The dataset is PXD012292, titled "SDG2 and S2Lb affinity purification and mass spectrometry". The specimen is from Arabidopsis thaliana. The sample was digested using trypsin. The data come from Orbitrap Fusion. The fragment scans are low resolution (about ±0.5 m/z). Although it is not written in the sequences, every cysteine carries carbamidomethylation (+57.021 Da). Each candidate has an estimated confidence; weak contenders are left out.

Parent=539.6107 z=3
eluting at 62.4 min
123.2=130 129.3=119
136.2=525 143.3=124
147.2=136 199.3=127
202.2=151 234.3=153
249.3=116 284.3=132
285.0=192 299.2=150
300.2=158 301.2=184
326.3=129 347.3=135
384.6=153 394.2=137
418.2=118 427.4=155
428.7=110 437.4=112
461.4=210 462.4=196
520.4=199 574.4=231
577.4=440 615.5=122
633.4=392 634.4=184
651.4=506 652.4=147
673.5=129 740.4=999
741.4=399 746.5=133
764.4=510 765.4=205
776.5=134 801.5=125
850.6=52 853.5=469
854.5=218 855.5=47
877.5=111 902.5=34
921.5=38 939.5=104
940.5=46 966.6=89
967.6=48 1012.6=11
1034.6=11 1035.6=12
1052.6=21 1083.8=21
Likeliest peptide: [Acetyl]-EQHTLIIYDDLSK (likely, 80%)
Measured neutral mass: 1615.810 Da
Identified fragments: 129.3 = y1-H2O | 136.2 = imm. Y | 147.2 = y1 | 234.3 = y2 | 300.2 = b2 | 326.3 = b5^2 | 347.3 = y3 | 427.4 = y7^2 | 437.4 = b3 | 462.4 = y4 | 577.4 = y5 | 633.4 = b5-H2O | 651.4 = b5 | 652.4 = b5 iso1 | 740.4 = y6 | 741.4 = y6 iso1 | 746.5 = b6-H2O | 764.4 = b6 | 765.4 = b6 iso1 | 853.5 = y7 | 854.5 = y7 iso1 | 877.5 = b7 | 966.6 = y8 | 967.6 = y8 iso1